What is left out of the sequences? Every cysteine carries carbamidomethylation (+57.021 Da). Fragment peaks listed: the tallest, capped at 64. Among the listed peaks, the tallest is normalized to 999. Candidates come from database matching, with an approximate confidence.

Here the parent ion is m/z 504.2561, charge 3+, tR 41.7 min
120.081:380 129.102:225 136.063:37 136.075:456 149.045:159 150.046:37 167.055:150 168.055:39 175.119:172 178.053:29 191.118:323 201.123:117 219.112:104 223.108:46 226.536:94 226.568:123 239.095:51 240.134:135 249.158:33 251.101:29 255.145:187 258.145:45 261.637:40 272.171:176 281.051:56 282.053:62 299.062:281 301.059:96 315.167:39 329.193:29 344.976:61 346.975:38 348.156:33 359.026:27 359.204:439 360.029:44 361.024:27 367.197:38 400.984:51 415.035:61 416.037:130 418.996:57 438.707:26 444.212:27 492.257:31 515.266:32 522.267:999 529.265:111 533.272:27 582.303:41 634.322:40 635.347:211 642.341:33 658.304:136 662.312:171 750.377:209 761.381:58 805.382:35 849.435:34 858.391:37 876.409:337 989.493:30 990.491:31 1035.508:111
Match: AFEKGEVDIYSPR
Posterior probability: 0.99
Molecular formula: C68H103N17O22; Intensity explained: 66%; Cleavages seen: 11 of 12; Termini: one end was not made by the enzyme; Order not shown by the fragments: A1-F2
Labelled peaks: 522.267 = y4 | 136.075 = imm. Y | 359.204 = y3 | 120.081 = imm. F | 876.409 = b8 | 191.118 = a2 | 635.347 = y5 | 750.377 = y6 | 255.145 = y2-NH3 | 272.171 = y2 | 175.119 = y1 | 662.312 = b6 | 240.134 = int EK-H2O | 1035.508 = y9 | 219.112 = b2 | 761.381 = b7 | 223.108 = int YS-CO | 258.145 = int EK | 582.303 = y10++ | 634.322 = a6 | 261.637 = y4++ | 315.167 = int EKG | 858.391 = b8-H2O | 348.156 = b3 | 990.491 = b9 13C | 989.493 = b9 | 251.101 = int YS | 533.272 = b5 | 444.212 = int EKGE | 438.707 = b8++

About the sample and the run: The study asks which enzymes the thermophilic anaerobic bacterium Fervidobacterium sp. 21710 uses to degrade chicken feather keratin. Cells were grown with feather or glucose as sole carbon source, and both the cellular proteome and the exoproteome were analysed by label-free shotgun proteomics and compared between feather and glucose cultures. Recorded for this sample: organism: Fervidobacterium sp; strain: DSM 21710; genome: CP126500. Protease used: trypsin. Which instrument? Orbitrap Exploris 480.